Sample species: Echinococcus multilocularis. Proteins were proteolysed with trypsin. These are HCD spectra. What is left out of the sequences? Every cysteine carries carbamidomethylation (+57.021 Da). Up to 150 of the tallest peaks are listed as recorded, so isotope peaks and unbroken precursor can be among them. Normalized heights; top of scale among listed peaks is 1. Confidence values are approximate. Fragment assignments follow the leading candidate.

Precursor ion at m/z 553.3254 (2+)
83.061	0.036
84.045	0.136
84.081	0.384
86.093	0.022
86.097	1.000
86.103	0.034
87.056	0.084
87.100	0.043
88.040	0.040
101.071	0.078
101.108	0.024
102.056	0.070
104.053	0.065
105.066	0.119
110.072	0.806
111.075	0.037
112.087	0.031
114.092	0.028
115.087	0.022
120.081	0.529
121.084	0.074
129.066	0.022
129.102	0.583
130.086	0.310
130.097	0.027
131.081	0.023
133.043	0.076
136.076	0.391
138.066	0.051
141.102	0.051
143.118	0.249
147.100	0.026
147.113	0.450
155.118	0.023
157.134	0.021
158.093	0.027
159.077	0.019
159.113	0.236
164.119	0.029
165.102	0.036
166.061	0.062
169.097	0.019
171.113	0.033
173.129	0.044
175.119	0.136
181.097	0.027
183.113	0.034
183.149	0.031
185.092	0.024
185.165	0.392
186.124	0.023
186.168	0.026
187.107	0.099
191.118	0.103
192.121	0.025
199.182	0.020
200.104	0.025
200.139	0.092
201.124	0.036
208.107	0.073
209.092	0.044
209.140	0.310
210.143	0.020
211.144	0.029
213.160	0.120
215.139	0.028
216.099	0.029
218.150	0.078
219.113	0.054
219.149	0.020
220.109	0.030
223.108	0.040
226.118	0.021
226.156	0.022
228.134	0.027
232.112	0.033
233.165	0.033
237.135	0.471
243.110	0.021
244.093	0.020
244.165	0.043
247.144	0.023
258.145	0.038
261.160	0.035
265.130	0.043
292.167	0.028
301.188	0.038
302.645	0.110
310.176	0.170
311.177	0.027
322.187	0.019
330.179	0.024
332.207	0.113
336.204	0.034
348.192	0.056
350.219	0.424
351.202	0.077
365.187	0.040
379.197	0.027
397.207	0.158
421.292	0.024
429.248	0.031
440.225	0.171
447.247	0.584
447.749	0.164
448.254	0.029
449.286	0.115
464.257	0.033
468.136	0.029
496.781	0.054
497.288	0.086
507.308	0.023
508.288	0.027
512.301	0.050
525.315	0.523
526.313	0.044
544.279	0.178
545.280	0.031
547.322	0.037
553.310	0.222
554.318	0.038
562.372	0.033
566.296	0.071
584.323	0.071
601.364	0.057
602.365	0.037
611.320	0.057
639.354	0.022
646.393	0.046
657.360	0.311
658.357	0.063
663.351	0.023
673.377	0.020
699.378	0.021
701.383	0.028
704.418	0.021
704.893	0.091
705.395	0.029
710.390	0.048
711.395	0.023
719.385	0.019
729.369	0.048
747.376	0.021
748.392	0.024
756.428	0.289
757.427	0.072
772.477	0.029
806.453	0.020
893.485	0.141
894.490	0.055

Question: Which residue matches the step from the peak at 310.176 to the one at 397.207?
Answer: Gap: 87.031 | Match: serine (S) | Residue mass: 87.032

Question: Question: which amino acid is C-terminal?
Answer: Lysine [K].

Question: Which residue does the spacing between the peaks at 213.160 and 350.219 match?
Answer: The interval measures 137.059 and matches histidine (H), residue mass 137.059.

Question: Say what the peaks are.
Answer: 147.11 = y1 +K, 310.18 = y2 +Y, 397.21 = y3 +S, 544.28 = y4 +F, 657.36 = y5 +I, 756.43 = y6 +V, 893.49 = y7 +H, 447.25 = y7++, 496.78 = y8++ +V, 213.16 = b2 +IV, 350.22 = b3 +H, 449.29 = b4 +V, 562.37 = b5 +I, 129.10 = y1-H2O, 130.09 = y1-NH3, 292.17 = y2-H2O, 379.20 = y3-H2O, 639.35 = y5-H2O, 332.21 = b3-H2O, 185.17 = a2, 421.29 = a4, 209.14 = int VH-CO, 233.17 = int IF-CO, 237.14 = int VH, 261.16 = int IF, 330.18 = int IFS-H2O, 336.20 = int VHV, 348.19 = int IFS, 497.29 = int HVIF, 84.08 = imm. K-NH3, 86.10 = imm. L/I, 101.11 = imm. K, 110.07 = imm. H, 120.08 = imm. F, 136.08 = imm. Y, 87.10 = imm. L/I iso1, 111.08 = imm. H iso1, 121.08 = imm. F iso1, 186.17 = a2 iso1, 210.14 = int VH-CO iso1, 311.18 = y2 iso1, 447.75 = y7++ iso1, 448.25 = y7++ iso2, 545.28 = y4 iso1, 658.36 = y5 iso1, 757.43 = y6 iso1, 894.49 = y7 iso1

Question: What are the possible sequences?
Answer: IVHVIFSYK
Probability: 0.99
Alternative assignments: n/a

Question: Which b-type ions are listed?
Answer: b2, b3, b4 and b5.

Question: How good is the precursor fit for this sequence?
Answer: The error is +2.8 ppm relative to the theoretical m/z of 553.3239.

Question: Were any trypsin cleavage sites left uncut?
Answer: There are none.